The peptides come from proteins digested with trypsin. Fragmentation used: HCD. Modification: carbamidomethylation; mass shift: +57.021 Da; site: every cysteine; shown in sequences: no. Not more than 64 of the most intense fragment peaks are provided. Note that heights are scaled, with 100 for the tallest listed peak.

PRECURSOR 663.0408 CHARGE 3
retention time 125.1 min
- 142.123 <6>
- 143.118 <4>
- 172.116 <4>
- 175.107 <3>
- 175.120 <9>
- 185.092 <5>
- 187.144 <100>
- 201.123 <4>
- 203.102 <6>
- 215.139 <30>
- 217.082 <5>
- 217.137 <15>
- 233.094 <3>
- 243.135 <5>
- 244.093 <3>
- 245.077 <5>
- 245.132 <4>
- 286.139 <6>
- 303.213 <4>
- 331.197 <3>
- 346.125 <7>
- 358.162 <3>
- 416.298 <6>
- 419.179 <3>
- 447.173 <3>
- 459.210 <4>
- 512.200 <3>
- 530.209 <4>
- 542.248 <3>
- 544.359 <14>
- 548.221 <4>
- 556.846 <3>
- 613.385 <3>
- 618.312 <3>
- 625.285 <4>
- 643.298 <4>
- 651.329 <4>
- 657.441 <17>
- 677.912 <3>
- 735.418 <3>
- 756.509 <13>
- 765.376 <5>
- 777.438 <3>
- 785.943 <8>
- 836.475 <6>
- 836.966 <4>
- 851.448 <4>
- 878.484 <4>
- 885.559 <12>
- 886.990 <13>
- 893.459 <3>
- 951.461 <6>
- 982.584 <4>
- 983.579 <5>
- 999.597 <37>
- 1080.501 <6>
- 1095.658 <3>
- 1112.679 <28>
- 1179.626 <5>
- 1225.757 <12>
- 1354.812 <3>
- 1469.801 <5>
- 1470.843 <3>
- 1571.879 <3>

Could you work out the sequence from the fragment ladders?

The precursor ion (m/z 663.0408, charge 3+) has a neutral mass of 1986.101 Da.

Series: y; read from: C-terminus; start: water plus a proton (19.018):
y1 175.120: +156.102 = R
y2 303.213: +128.093 = K
y3 416.298: +113.085 = L/I
y4 544.359: +128.061 = Q
y5 657.441: +113.082 = L/I
y6 756.509: +99.068 = V
y7 885.559: +129.050 = E
y8 999.597: +114.038 = N
y9 1112.679: +113.082 = L/I
y10 1225.757: +113.078 = L/I
y11 1354.812: +129.055 = E
Taking the last y ion from MH+ leaves 632.30 = a stretch of undetermined residues

Together the steps give {632.30}ELLNEVLQLKR, with each open stretch written as its mass. Leu and Ile weigh the same, so both are written L.

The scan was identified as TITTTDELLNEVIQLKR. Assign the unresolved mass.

632.30 = TITTTD (calculated 632.302)
The peptide's calculated mass is 1986.100 Da.

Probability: 0.99
What each peak is: 175.107 -> int TT-CO; 175.120 -> y1; 185.092 -> int TT-H2O; 187.144 -> a2; 203.102 -> int TT; 215.139 -> b2; 217.082 -> int TD; 243.135 -> int EL; 244.093 -> int NE; 245.077 -> int DE; 303.213 -> y2; 346.125 -> int TDE; 358.162 -> int DEL; 416.298 -> y3; 419.179 -> int TTTD; 447.173 -> int TTDE; 459.210 -> int TDEL; 544.359 -> y4; 556.846 -> y9(2+); 613.385 -> y10(2+); 657.441 -> y5; 677.912 -> y11(2+); 735.418 -> y12(2+); 756.509 -> y6; 777.438 -> y13-NH3(2+); 785.943 -> y13(2+); 836.475 -> y14(2+); 878.484 -> y15-NH3(2+); 885.559 -> y7; 886.990 -> y15(2+); 982.584 -> y8-NH3; 983.579 -> y8-NH3 iso1; 999.597 -> y8; 1095.658 -> y9-NH3; 1112.679 -> y9; 1225.757 -> y10; 1354.812 -> y11